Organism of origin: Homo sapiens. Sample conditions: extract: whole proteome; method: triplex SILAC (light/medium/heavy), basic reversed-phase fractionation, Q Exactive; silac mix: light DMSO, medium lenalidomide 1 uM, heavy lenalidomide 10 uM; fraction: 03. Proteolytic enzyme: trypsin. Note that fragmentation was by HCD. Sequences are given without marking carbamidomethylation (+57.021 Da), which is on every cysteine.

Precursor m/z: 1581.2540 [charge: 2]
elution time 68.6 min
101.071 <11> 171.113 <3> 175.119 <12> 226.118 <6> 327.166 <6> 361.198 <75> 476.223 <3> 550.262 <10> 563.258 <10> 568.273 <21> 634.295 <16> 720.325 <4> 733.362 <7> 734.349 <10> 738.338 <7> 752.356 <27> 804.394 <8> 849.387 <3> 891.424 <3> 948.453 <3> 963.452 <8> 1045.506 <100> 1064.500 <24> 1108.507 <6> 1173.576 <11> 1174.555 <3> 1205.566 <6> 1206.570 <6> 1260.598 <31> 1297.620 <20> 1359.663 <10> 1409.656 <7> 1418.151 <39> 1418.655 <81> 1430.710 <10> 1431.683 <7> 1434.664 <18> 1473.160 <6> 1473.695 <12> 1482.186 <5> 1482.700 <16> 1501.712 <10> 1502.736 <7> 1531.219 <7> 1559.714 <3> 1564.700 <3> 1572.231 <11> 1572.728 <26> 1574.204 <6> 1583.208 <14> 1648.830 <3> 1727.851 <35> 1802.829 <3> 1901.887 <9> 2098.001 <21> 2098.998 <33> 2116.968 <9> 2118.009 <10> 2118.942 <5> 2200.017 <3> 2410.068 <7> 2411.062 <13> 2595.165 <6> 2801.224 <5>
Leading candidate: TPQPGSPSPNTPCLPEAAVSQPGSAVASDWR (99%)
PTMs: only the fixed ones
Elemental formula: C135H209N39O47S
Theoretical neutral mass: 3160.4884 Da
Mass error: +1.6 ppm
Intensity explained: 86%
Cleavages seen: 22 of 30
Source protein: Telomere length regulation protein TEL2 homolog (TELO2, Q9Y4R8)
Residues: 632-662
Fragment ions: 175.119: y1, 361.198: y2, 476.223: y3, 563.258: y4, 634.295: y5, 733.362: y6, 804.394: y7, 891.424: y8, 948.453: y9, 1045.506: y10, 1173.576: y11, 1260.598: y12, 1359.663: y13, 1430.710: y14, 1501.712: y15, 1727.851: y17, 2098.001: y20, 1205.566: y23(2+), 1297.620: y25(2+), 1418.151: y28(2+), 1482.186: y29(2+), 327.166: b3, 568.273: b6, 752.356: b8, 963.452: b10, 1064.500: b11, 1434.664: b14, 1802.829: b18, 1901.887: b19, 2116.968: b21, 1409.656: y28-NH3(2+), 1473.695: y29-NH3(2+), 550.262: b6-H2O, 734.349: b8-H2O, 2098.998: b21-H2O, 171.113: a2, 1572.231: prec-H2O(2+), 1572.728: prec-NH3(2+), 226.118: internal PQ, 101.071: immonium Q, 1418.655: y28(2+) iso1, 1482.700: y29(2+) iso1